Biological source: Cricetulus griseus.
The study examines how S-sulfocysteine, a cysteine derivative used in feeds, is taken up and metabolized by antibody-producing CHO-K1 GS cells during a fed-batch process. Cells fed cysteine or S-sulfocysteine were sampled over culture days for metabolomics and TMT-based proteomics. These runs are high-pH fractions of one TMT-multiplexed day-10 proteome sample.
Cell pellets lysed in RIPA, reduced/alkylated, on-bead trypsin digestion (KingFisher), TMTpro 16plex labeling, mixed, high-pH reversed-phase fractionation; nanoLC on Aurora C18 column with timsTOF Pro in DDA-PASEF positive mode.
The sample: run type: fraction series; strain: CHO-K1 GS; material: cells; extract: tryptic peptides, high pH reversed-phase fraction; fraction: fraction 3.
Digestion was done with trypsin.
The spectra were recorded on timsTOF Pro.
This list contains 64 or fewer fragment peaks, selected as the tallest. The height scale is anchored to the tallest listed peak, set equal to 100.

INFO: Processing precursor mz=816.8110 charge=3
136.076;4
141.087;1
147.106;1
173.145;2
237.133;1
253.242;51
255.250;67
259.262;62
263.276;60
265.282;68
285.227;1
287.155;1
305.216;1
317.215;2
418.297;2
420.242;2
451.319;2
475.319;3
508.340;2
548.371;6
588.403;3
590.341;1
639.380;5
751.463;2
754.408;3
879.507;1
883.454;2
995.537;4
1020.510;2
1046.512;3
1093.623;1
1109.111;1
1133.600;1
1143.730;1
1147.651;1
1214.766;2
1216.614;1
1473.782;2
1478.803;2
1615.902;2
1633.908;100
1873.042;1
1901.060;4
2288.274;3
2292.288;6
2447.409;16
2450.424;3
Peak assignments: 136.076 (Imm-Y); 305.216 (tag ion); 420.242 (b1); 451.319 (y1); 548.371 (y2); 590.341 (b3); 1020.510 (b7); 1133.600 (b8); 1143.730 (y4); 1214.766 (y5); 1216.614 (b9-H2O); 1873.042 (a12); 1901.060 (b12)
ID: (tmtpro)-DVASEVDLTAYK(tmtpro)PK(tmtpro)
Confidence: 90%
Lower-ranked matches: none close
Modified residues: a TMTpro tag on the N-terminus, a TMTpro tag on K12 and a TMTpro tag on K14; Calculated monoisotopic mass: 2447.4093 Da; Precursor error: +0.8 ppm; Share of listed intensity explained: 5%; Backbone bonds with an ion: 8 of 13; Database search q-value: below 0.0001; Residues whose order the peaks leave open: V2-A3, S4-D7, Y11-K12
Probably co-isolated: (tmtpro)-LGIYEDMGK(tmtpro) [z=2] - 475.319 (b2); 508.340 (y2); 588.403 (b3); 639.380 (y3); 751.463 (b4); 754.408 (y4); 883.454 (y5); 995.537 (b6); 1046.512 (y6)